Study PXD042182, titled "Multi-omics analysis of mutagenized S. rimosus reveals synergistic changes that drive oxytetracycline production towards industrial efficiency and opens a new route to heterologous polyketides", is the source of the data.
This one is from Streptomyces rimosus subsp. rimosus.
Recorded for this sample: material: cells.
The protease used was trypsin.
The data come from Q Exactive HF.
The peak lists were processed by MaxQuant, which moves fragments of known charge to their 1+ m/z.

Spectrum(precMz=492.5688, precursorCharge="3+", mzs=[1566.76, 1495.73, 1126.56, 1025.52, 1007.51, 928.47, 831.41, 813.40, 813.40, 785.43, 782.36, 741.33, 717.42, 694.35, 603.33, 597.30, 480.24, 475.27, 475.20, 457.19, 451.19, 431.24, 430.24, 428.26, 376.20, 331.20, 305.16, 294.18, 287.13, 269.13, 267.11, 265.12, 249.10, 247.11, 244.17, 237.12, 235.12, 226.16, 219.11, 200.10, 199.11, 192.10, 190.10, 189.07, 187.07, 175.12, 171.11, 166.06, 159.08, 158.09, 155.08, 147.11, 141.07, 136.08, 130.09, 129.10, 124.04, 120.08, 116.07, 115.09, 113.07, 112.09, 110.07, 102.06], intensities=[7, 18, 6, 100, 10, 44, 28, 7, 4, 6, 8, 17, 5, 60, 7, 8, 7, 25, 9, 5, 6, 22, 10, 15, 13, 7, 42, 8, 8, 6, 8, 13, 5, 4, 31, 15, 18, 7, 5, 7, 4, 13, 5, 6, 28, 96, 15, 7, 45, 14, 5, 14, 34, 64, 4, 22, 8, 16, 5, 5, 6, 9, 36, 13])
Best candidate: GEYTPPHPHESPK
Posterior probability: 99%
Runners-up: nothing close
Elemental formula: C66H94N18O21 | Calculated mass: 1474.6841 Da | Matched intensity: 56% | Bonds covered: 10 of 12 | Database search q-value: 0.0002 | From protein: NADH-quinone oxidoreductase subunit L (nuoL1, A0ABY3Z4C2) | Protein's organism: Streptomyces rimosus | Observed mass: 1474.685 Da | Order taken from the database: G1-E2, H9-E10
Explained peaks: Imm-E 102.06; Imm-H 110.07; y1-H2O 129.10; y1-NH3 130.09; Imm-Y 136.08; y1 147.11; a2 159.08; int TP-CO 171.11; b2 187.07; int TP 199.11; y2-H2O 226.16; int PH 235.12; int YT-CO 237.12; y2 244.17; int YT-H2O 247.11; int HE-H2O 249.10; int YT 265.12; int HE 267.11; y3 331.20; int PHES 451.19; y5 597.30; y6 694.35; y7-H2O 813.40; y7 831.41; y8 928.47; y9-H2O 1007.51; y9 1025.52; y10 1126.56